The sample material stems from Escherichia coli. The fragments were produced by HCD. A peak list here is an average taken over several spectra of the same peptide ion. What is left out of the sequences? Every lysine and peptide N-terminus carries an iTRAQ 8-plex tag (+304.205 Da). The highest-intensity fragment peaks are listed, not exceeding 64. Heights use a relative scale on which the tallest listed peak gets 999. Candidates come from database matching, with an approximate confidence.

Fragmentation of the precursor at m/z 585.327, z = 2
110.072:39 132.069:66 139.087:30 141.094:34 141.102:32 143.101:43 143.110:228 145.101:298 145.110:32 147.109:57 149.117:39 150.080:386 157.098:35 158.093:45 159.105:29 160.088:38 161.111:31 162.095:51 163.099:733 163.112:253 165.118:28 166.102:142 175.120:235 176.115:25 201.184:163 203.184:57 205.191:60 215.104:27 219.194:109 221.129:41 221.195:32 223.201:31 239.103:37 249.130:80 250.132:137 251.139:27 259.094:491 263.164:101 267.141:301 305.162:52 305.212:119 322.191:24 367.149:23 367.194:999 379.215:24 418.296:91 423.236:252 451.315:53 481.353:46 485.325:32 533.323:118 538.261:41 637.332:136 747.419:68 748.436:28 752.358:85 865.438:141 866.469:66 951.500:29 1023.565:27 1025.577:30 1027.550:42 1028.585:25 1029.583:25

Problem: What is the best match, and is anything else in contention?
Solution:
- IDVDTFR (confidence 0.99)

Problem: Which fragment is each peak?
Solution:
mz,ion
158.093,y1-NH3
175.120,y1
305.162,y2-NH3
305.212,tag ion
322.191,y2
418.296,b1
423.236,y3
533.323,b2
538.261,y4
637.332,y5
747.419,b4
752.358,y6

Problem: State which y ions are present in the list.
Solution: y1, y2, y3, y4, y5 and y6.

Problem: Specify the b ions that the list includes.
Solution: b1, b2 and b4.